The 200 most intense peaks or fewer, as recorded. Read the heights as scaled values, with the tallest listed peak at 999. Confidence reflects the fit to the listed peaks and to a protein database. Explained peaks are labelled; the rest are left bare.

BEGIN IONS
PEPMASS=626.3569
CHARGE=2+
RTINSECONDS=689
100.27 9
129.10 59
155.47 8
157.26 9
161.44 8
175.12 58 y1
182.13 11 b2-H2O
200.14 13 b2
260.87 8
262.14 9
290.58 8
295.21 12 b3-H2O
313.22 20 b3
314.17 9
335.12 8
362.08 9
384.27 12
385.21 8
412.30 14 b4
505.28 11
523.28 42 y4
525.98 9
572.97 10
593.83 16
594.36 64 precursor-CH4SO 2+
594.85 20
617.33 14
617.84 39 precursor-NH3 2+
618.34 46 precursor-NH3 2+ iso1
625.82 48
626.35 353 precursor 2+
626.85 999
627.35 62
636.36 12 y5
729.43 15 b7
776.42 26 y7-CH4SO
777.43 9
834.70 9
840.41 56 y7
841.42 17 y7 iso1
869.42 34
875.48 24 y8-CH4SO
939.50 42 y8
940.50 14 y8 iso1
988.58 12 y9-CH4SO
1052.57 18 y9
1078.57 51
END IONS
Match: KAIVGM[+15.9949]LPHNR (prob. 0.99)
Chemical formula: C54H94N18O14S | Calculated monoisotopic mass: 1250.6918 Da | Precursor mass error: +6.0 ppm | Bonds covered: 6 of 10 | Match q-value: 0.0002 | Source protein: Large ribosomal subunit protein uL13 (rplM, A0A1M6GB11) | Stretches of unproven order: K1-A2, G5-M6, P8-N10

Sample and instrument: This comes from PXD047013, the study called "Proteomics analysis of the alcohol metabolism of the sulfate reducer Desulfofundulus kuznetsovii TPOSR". This one is from Desulfofundulus sp. TPOSR. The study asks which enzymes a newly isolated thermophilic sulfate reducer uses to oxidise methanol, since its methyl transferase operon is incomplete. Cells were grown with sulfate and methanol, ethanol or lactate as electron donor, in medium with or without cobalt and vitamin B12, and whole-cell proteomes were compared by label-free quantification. Sample details: strain: TPOSR (DSM 110707); genome: GCF_011393055.1; material: cells; treatment: lactate (20 mM) as electron donor; time: mid-exponential phase. Digestion enzyme: trypsin. Precursors were fragmented using HCD; instrument: Orbitrap Exploris 480.